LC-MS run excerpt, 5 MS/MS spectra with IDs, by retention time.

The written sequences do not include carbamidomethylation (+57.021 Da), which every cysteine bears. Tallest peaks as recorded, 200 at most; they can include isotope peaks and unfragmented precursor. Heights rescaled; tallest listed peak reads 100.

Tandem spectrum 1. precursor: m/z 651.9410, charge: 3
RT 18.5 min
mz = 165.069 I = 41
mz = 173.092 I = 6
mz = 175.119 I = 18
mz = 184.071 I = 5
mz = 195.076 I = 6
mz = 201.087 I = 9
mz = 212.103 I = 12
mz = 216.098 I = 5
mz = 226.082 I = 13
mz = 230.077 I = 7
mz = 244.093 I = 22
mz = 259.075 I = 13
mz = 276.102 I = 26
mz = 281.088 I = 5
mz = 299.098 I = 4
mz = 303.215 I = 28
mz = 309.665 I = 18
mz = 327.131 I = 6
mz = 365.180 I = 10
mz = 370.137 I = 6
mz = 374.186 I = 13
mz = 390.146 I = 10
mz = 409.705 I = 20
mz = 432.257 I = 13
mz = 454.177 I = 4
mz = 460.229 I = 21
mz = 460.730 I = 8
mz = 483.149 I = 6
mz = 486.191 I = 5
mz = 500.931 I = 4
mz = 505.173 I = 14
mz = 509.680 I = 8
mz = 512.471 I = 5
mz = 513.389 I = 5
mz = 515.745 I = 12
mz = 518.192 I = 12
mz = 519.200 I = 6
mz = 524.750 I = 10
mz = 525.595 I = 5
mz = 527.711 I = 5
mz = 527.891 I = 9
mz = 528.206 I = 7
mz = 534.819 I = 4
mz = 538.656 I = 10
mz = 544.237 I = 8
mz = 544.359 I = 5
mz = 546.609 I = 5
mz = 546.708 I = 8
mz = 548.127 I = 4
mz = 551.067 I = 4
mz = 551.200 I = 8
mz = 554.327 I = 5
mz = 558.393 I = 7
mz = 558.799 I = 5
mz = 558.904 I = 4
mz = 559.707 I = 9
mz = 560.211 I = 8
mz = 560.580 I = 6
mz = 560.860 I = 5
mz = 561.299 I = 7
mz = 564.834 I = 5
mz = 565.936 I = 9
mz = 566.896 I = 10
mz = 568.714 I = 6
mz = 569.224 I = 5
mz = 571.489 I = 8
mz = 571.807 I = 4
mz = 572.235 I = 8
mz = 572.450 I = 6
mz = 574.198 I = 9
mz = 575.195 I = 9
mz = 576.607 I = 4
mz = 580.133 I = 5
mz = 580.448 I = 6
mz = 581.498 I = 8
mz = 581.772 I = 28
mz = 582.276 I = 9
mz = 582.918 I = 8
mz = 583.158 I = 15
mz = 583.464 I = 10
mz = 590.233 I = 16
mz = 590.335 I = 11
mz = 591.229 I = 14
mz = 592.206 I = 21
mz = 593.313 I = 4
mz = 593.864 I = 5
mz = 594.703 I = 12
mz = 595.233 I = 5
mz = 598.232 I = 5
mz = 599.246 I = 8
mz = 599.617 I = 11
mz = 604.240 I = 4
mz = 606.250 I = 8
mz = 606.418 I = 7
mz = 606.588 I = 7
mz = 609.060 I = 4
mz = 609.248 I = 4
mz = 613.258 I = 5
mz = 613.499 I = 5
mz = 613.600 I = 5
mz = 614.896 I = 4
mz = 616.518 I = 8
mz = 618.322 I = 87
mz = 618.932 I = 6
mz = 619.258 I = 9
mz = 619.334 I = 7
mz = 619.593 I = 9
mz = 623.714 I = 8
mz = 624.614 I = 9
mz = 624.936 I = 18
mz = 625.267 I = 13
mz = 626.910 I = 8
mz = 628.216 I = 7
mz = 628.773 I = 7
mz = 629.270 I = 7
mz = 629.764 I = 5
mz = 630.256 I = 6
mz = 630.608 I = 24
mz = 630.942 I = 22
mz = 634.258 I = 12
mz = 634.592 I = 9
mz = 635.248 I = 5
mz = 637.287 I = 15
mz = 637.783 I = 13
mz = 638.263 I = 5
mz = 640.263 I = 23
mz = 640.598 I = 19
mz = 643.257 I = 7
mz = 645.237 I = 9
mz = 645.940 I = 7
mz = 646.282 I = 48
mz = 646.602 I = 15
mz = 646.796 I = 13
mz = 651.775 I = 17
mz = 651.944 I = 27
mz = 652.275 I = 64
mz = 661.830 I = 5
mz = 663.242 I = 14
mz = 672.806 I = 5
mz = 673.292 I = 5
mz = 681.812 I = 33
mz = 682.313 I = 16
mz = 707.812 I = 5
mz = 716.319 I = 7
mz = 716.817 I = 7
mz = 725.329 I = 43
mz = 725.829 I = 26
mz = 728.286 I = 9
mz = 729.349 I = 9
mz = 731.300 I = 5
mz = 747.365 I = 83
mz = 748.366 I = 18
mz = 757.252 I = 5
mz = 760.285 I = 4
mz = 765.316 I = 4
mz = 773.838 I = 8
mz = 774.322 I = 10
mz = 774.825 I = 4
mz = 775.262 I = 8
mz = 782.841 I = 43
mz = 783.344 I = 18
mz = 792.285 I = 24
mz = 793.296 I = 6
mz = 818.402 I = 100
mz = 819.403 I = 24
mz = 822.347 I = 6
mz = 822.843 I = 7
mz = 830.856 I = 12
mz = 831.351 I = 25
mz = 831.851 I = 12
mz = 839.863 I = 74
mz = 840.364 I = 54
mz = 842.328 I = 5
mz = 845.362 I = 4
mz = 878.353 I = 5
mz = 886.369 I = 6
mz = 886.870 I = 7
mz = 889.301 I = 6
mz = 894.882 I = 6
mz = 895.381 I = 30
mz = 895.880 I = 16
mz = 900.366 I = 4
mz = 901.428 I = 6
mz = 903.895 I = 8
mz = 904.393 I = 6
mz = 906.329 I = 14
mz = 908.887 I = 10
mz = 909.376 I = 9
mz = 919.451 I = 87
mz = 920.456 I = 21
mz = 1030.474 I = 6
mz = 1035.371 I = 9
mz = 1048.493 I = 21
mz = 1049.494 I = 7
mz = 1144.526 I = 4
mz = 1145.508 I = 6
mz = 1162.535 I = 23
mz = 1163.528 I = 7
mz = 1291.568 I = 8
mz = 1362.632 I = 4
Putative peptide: M[+15.9949]QNDSAENETAEGEEKR
Probability: 0.99
Bonds covered: 16 of 16
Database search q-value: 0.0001
Species: Mus musculus
What each peak is: TA internal = 173.092, y1 = 175.119, AE internal = 201.087, b2-CH4SO = 212.103, EN-CO internal = 216.098, EN-H2O internal = 226.082, ND internal = 230.077, EN internal = 244.093, b2-NH3 = 259.075, b2 = 276.102, y2 = 303.215, y5^2 = 309.665, y6-H2O^2 = 365.180, y6^2 = 374.186, b3 = 390.146, y7^2 = 409.705, y3 = 432.257, y8^2 = 460.229, y8^2 iso1 = 460.730, b4 = 505.173, y9-H2O^2 = 515.745, y9^2 = 524.750, b5-CH4SO = 528.206, y4 = 561.299, b5-H2O = 574.198, y10^2 = 581.772, y10^2 iso1 = 582.276, b5 = 592.206, b6-CH4SO = 599.246, y5 = 618.322, prec-CH4SO^3 = 630.608, prec-CH4SO^3 iso1 = 630.942, a6 = 635.248, y11-H2O^2 = 637.287, y11-H2O^2 iso1 = 637.783, b6-H2O = 645.237, prec-H2O^3 = 645.940, prec^3 = 651.944, b6 = 663.242, y12-H2O^2 = 672.806, y12-NH3^2 = 673.292, y12^2 = 681.812, y12^2 iso1 = 682.313, y13-H2O^2 = 716.319, y13-H2O^2 iso1 = 716.817, y13^2 = 725.329, y13^2 iso1 = 725.829, b7-CH4SO = 728.286, y6-H2O = 729.349, y6 = 747.365, y6 iso1 = 748.366, y14-H2O^2 = 773.838, y14-NH3^2 = 774.322, y14-NH3^2 iso1 = 774.825, b7-NH3 = 775.262, y14^2 = 782.841, y14^2 iso1 = 783.344, b7 = 792.285, y7 = 818.402, y7 iso1 = 819.403, y15-H2O^2 = 830.856, y15-NH3^2 = 831.351, y15-NH3^2 iso1 = 831.851, y15^2 = 839.863, y15^2 iso1 = 840.364, b8-CH4SO = 842.328, b8-NH3 = 889.301, y16-H2O^2 = 894.882, y16-NH3^2 = 895.381, y16-NH3^2 iso1 = 895.880, y16^2 = 903.895, y16^2 iso1 = 904.393, b8 = 906.329, y8 = 919.451, y8 iso1 = 920.456, y9-H2O = 1030.474, b9 = 1035.371, y9 = 1048.493, y9 iso1 = 1049.494, y10-H2O = 1144.526, y10-NH3 = 1145.508, y10 = 1162.535, y10 iso1 = 1163.528, y11 = 1291.568

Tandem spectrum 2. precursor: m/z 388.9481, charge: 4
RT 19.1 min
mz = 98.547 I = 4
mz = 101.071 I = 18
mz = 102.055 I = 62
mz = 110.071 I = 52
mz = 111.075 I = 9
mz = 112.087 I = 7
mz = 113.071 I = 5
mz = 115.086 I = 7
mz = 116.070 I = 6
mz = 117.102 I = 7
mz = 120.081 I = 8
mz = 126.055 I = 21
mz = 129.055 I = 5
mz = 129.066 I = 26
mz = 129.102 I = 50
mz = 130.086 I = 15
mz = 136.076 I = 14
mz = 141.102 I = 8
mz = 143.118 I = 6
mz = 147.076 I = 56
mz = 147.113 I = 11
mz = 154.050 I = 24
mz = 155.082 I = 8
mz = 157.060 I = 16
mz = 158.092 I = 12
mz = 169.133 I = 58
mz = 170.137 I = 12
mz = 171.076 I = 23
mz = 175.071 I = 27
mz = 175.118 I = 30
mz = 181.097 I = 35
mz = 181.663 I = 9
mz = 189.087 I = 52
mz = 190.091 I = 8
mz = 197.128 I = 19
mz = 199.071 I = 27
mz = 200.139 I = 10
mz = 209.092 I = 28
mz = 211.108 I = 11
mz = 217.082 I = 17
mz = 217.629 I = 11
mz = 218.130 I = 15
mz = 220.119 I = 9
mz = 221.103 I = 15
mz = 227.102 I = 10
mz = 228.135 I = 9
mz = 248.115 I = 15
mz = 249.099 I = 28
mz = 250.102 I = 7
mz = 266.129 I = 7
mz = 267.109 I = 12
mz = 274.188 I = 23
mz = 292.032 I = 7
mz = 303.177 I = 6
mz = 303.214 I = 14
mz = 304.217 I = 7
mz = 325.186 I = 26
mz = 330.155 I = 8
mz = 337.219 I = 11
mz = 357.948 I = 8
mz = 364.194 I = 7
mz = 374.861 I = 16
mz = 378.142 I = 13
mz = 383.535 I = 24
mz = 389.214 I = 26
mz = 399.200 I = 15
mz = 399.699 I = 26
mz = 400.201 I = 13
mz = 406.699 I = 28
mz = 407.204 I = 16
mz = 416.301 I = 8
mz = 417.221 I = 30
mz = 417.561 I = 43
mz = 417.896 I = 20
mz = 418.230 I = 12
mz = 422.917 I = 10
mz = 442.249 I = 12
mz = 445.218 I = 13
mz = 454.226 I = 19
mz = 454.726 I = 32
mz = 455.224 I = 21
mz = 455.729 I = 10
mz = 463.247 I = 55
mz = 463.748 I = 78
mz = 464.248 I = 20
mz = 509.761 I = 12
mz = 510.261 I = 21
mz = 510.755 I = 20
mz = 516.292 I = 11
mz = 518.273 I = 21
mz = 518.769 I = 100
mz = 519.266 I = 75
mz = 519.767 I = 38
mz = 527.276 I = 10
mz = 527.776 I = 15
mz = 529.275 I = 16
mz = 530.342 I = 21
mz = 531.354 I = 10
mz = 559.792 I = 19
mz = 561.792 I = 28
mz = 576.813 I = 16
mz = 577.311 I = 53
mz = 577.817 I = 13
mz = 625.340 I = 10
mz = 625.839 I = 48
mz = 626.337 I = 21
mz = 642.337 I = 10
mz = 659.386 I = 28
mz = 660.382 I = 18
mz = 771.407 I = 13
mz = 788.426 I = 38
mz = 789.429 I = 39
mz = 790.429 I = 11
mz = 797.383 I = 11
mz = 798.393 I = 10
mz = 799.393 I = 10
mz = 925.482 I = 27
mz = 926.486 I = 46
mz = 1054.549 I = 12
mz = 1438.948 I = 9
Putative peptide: SSEPVQHEENIRK
Probability: 0.99
Bonds covered: 11 of 12
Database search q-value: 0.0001
Species: Mus musculus
What each peak is: immonium Q = 101.071, immonium E = 102.055, immonium H = 110.071, immonium H iso1 = 111.075, immonium R-NH3 = 112.087, y1-H2O = 129.102, y1-NH3 = 130.086, a2 = 147.076, y1 = 147.113, b2-H2O = 157.060, b2 = 175.071, y3-NH3^2 = 200.139, y2 = 303.214, y2 iso1 = 304.217, PVQ internal = 325.186, y3 = 416.301, y10^3 = 417.221, y7^2 = 463.247, y8-H2O^2 = 518.273, y8-NH3^2 = 518.769, y8-NH3^2 iso1 = 519.266, y8-NH3^2 iso2 = 519.767, y8^2 = 527.276, y4 = 530.342, y9^2 = 576.813, y10^2 = 625.340, y5 = 659.386, y6-NH3 = 771.407, y6 = 788.426, y6 iso1 = 789.429, y6 iso2 = 790.429, y7 = 925.482

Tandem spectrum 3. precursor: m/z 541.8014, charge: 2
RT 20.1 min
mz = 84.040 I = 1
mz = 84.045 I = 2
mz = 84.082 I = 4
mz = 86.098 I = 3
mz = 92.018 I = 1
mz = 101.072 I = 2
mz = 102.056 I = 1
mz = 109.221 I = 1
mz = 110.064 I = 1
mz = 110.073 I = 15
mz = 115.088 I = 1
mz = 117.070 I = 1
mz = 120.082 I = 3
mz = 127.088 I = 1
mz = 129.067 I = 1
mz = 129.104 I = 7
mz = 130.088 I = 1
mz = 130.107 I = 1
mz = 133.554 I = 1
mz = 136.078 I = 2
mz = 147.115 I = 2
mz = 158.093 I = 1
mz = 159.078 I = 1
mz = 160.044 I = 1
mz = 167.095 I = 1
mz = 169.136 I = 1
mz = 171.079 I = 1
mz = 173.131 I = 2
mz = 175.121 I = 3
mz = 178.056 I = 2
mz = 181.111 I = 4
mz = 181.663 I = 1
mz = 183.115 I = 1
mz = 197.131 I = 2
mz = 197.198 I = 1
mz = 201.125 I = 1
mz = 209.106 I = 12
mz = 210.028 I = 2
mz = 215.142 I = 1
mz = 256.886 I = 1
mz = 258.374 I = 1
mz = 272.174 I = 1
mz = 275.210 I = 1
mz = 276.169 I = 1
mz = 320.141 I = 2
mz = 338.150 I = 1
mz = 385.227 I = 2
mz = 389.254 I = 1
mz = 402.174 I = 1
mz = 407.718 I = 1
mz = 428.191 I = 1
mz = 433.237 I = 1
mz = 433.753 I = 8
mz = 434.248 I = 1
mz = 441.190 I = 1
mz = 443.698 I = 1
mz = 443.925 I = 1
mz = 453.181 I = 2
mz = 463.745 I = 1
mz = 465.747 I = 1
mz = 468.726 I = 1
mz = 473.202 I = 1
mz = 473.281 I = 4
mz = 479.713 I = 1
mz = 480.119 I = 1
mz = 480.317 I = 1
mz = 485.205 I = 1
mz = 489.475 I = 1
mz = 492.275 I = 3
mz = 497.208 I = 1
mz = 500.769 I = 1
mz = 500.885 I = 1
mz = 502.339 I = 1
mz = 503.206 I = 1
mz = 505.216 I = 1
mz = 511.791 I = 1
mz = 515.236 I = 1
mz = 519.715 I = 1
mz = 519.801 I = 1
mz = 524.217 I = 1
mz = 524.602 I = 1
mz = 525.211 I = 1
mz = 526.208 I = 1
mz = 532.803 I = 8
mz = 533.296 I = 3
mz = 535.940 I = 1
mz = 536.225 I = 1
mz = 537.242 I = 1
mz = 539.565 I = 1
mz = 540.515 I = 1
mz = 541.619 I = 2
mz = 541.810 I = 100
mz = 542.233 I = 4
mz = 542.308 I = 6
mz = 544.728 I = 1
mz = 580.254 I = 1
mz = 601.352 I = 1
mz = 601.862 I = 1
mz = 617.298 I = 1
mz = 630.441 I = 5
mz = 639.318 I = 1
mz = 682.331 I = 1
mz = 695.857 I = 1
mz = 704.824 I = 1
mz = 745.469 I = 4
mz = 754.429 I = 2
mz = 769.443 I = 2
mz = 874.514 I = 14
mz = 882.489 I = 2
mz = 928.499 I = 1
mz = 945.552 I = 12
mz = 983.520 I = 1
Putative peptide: AHEKLDNKK
Probability: 0.95
Bonds covered: 5 of 8
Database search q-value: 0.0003
What each peak is: immonium E-H2O = 84.045, immonium K-NH3 = 84.082, immonium L/I = 86.098, immonium E = 102.056, immonium H = 110.073, y1-H2O = 129.104, y1-NH3 = 130.088, y1-H2O iso1 = 130.107, y1 = 147.115, a2 = 181.111, b2 = 209.106, y2 = 275.210, b3-H2O = 320.141, b3 = 338.150, y3 = 389.254, prec-H2O^2 = 532.803, prec-NH3^2 = 533.296, prec^2 = 541.810, prec^2 iso1 = 542.308, y6 = 745.469, y7 = 874.514

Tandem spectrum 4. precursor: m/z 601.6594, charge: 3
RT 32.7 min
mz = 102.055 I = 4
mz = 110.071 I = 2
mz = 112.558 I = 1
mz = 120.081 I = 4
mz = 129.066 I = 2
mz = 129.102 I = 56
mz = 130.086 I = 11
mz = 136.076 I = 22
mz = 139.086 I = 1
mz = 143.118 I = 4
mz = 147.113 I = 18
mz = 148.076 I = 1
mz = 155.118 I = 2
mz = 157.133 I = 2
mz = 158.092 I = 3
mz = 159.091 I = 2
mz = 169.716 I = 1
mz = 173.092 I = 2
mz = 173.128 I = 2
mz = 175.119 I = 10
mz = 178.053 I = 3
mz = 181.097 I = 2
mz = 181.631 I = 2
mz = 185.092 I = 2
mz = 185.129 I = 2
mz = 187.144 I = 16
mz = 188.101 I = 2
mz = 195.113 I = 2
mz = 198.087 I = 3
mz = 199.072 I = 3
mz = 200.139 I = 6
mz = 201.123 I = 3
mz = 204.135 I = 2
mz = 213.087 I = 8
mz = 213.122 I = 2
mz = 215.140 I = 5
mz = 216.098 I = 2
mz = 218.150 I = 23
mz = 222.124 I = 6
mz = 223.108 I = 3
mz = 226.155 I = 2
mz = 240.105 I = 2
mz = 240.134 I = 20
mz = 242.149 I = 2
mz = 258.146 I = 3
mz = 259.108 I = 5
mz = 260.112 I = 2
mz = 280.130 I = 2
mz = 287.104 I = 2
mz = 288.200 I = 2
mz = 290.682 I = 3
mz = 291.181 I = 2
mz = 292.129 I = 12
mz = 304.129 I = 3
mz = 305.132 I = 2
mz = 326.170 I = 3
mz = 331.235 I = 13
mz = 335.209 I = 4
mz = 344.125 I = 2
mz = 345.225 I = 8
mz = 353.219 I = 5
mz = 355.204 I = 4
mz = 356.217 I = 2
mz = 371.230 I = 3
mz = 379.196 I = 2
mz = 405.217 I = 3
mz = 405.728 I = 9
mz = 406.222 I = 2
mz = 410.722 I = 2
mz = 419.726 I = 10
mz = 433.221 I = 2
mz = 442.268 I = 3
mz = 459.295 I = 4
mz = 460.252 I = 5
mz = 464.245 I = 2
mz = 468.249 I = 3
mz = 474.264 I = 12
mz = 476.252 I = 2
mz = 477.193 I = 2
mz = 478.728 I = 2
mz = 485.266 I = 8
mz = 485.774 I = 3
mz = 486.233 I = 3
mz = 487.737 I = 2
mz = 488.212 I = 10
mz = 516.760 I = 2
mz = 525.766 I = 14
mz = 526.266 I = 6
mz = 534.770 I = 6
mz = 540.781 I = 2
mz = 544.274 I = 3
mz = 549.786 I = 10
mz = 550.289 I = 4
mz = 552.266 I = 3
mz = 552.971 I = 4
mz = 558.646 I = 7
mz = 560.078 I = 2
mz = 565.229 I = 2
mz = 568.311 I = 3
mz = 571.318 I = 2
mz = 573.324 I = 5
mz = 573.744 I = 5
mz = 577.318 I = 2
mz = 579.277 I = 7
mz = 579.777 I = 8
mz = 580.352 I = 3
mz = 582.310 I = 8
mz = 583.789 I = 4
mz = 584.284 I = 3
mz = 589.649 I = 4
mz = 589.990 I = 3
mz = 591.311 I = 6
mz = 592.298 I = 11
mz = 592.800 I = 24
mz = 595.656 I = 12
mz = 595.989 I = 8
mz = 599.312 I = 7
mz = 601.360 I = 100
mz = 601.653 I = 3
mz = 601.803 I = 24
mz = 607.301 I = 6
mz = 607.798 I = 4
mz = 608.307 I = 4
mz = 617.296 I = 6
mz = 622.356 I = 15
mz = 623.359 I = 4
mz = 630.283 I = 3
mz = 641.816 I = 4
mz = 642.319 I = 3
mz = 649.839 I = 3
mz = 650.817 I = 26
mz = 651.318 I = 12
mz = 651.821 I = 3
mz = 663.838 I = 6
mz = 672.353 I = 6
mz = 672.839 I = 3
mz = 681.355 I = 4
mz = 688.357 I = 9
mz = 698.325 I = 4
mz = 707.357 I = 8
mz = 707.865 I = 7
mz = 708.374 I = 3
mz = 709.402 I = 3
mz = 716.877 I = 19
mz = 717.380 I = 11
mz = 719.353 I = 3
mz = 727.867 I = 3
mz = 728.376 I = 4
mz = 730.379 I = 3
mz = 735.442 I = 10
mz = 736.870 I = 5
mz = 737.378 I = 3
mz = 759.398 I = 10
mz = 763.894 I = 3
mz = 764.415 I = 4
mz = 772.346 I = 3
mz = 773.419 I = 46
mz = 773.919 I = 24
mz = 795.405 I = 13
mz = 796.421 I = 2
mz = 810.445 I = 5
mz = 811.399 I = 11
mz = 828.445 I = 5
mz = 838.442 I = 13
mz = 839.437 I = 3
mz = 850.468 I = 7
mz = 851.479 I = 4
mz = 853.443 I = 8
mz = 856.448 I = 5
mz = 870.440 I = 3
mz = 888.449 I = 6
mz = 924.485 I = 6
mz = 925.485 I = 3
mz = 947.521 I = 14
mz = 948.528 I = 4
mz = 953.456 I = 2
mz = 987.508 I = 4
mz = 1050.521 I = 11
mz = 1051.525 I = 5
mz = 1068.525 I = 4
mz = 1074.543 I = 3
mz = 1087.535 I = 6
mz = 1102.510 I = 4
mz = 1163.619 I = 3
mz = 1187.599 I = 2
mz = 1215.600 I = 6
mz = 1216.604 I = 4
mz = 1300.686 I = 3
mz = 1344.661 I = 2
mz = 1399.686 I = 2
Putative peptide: EKLAREEPDIYQIAK
Probability: 0.99
Bonds covered: 12 of 14
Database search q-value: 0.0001
Species: Mus musculus
What each peak is: a1 = 102.055, y1-H2O = 129.102, y1-NH3 = 130.086, immonium Y = 136.076, y1 = 147.113, LA-CO internal = 157.133, PD-CO internal = 185.092, LA internal = 185.129, y2-H2O = 200.139, y2-NH3 = 201.123, PD internal = 213.087, b4-NH3^2 = 213.122, y2 = 218.150, b2-H2O = 240.134, QI internal = 242.149, b2 = 258.146, b5-H2O^2 = 290.682, b5-H2O^2 iso1 = 291.181, YQ internal = 292.129, PDI internal = 326.170, y3 = 331.235, b3-H2O = 353.219, b6-H2O^2 = 355.204, b3 = 371.230, b7-H2O^2 = 419.726, b4 = 442.268, y4 = 459.295, b8-H2O^2 = 468.249, y8^2 = 474.264, YQIA internal = 476.252, AREE internal = 486.233, b9-H2O^2 = 525.766, b9-H2O^2 iso1 = 526.266, b9^2 = 534.770, y14^3 = 558.646, b5-H2O = 580.352, b10-H2O^2 = 582.310, b10^2 = 591.311, prec-H2O^3 = 595.656, prec-H2O^3 iso1 = 595.989, PDIYQ internal = 617.296, y5 = 622.356, y5 iso1 = 623.359, b11-H2O^2 = 663.838, y11-H2O^2 = 672.353, b11^2 = 672.839, y11^2 = 681.355, b6-H2O = 709.402, y12^2 = 716.877, y12^2 iso1 = 717.380, b12-H2O^2 = 727.867, PDIYQI internal = 730.379, y6 = 735.442, b12^2 = 736.870, b12^2 iso1 = 737.378, y13-H2O^2 = 764.415, y13^2 = 773.419, y13^2 iso1 = 773.919, b7-H2O = 838.442, y7 = 850.468, y7 iso1 = 851.479, b7 = 856.448, y8 = 947.521, y8 iso1 = 948.528, b9-H2O = 1050.521, b9-H2O iso1 = 1051.525, b9 = 1068.525, b10-H2O = 1163.619, y10-H2O = 1187.599

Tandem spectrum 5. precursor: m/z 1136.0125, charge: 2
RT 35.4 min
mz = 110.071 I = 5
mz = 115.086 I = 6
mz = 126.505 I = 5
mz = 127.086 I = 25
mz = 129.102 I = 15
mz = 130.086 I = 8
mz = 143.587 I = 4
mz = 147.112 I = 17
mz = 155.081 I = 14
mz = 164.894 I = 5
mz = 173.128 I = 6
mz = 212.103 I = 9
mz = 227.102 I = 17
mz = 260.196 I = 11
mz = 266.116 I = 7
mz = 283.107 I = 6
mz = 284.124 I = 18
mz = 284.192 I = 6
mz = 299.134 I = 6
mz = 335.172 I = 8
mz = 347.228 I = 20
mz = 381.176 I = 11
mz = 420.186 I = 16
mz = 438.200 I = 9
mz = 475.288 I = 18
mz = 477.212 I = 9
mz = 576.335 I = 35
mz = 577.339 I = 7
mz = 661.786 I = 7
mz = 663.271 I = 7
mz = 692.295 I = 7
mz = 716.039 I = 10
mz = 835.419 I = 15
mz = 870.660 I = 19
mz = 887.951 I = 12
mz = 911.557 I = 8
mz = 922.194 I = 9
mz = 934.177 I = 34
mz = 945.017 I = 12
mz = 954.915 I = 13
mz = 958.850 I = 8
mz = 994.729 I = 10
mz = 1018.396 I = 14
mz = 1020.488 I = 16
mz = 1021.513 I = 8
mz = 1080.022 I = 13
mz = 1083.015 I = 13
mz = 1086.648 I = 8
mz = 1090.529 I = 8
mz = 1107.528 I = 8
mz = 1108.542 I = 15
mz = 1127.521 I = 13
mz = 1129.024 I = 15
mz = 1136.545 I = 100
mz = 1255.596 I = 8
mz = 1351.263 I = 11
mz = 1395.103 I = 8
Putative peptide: GPGPEGSGAGSYFSGQGSDTGASLK
Probability: 0.90
Bonds covered: 11 of 24
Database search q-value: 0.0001
Species: Mus musculus
What each peak is: a2 = 127.086, y1-H2O = 129.102, y1-NH3 = 130.086, y1 = 147.112, b2 = 155.081, b3 = 212.103, y2 = 260.196, GPE-H2O internal = 266.116, GPE internal = 284.124, y3 = 347.228, PGPE internal = 381.176, b5-H2O = 420.186, b5 = 438.200, y5 = 475.288, b6-H2O = 477.212, y6 = 576.335, y6 iso1 = 577.339, b9-H2O = 692.295, y9 = 835.419, y11 = 1020.488, y12 = 1107.528

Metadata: Taxon: Mus musculus. Conditions of this sample: material: keratinocytes; genotype: Cre-inducible TurboID-MAP3K1 transgenic. Protease: trypsin. Precursors were fragmented using HCD; instrument: Orbitrap Eclipse.